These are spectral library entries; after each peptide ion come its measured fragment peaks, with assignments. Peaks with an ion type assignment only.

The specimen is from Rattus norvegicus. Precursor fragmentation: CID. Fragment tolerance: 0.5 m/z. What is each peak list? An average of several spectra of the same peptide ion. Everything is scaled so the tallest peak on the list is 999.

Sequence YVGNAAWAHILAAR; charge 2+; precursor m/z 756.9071
235.2 / 207 "a2"
246.2 / 40 "y2"
263.2 / 130 "b2"
317.2 / 86 "y3"
320.2 / 27 "b3"
406.2 / 49 "a4"
413.3 / 43 "y4-NH3"
430.3 / 178 "y4"
434.3 / 81 "b4"
477.3 / 57 "a5"
488.3 / 76 "b5-NH3"
505.3 / 164 "b5"
540.4 / 68 "y10++"
543.4 / 151 "y5"
559.3 / 112 "b6-NH3"
597.4 / 82 "y11++"
625.9 / 749 "y12++"
680.5 / 568 "y6"
751.5 / 670 "y7"
937.6 / 999 "y8"
1008.7 / 901 "y9"
1079.7 / 268 "y10"
1083.6 / 138 "b10"
1250.7 / 620 "y12"
Posterior probability: 0.99

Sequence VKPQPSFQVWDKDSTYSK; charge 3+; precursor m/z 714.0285
129.1 / 22 "y1-H2O"
228.1 / 115 "b2"
234.1 / 29 "y2"
397.2 / 21 "y3"
498.2 / 18 "y4"
565.2 / 20 "y9++"
585.2 / 69 "y5"
700.2 / 62 "y6"
784.3 / 79 "b7"
828.3 / 121 "y7"
844.3 / 547 "y14++"
912.4 / 53 "b8"
943.3 / 124 "y8"
956.8 / 999 "y16++"
1011.4 / 65 "b9"
1129.4 / 181 "y9"
1228.4 / 76 "y10"
1312.5 / 34 "b11"
Posterior probability: 0.99

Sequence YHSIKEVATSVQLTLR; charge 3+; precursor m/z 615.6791
175.1 / 58 "y1"
273.1 / 69 "a2"
284.1 / 104 "b2-NH3"
288.2 / 55 "y2"
301.1 / 434 "b2"
365.2 / 58 "y6++"
370.2 / 40 "b3-H2O"
379.7 / 32 "b6++"
388.2 / 69 "b3"
389.3 / 202 "y3"
429.2 / 91 "b7++"
450.8 / 139 "y8-NH3++ or y8-H2O++"
464.8 / 143 "b8++"
483.3 / 72 "b4-H2O"
501.3 / 115 "b4"
502.3 / 447 "y4"
506.3 / 122 "b9-H2O++"
515.3 / 99 "b9++"
549.8 / 205 "b10-H2O++"
558.8 / 154 "b10++"
599.3 / 169 "b11-H2O++"
630.3 / 999 "y5"
711.4 / 53 "y6-H2O"
729.5 / 447 "y6"
740.4 / 70 "b6-H2O"
758.4 / 73 "b6"
772.9 / 531 "y14++"
798.6 / 62 "y7-H2O"
816.5 / 592 "y7"
829.4 / 47 "a7"
841.5 / 52 "y15++"
857.5 / 97 "b7"
917.5 / 528 "y8"
928.5 / 148 "b8"
970.6 / 46 "y9-H2O"
988.6 / 307 "y9"
1029.6 / 82 "b9"
1087.7 / 84 "y10"
1098.6 / 64 "b10-H2O"
1116.6 / 72 "b10"
Posterior probability: 0.99

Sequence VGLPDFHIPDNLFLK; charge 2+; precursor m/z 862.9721
147.2 / 21 "y1"
260.2 / 44 "y2"
270.1 / 37 "b3"
407.3 / 84 "y3"
440.2 / 29 "b8++"
464.3 / 21 "b5-H2O"
482.2 / 29 "b5"
520.4 / 33 "y4"
603.3 / 40 "b11++"
622.4 / 72 "y10++"
629.3 / 30 "b6"
634.4 / 141 "y5"
659.8 / 53 "b12++"
719.4 / 42 "y12-H2O++"
728.3 / 570 "y12++"
738.4 / 66 "a7"
766.4 / 261 "b7"
784.9 / 76 "y13++"
813.4 / 63 "y14++"
846.4 / 999 "y7"
851.5 / 128 "a8"
879.5 / 339 "b8"
959.6 / 252 "y8"
1091.6 / 62 "b10"
1096.7 / 189 "y9"
1205.6 / 74 "b11"
1243.8 / 105 "y10"
1318.7 / 110 "b12"
1465.8 / 119 "b13"
1578.8 / 57 "b14"
Posterior probability: 0.99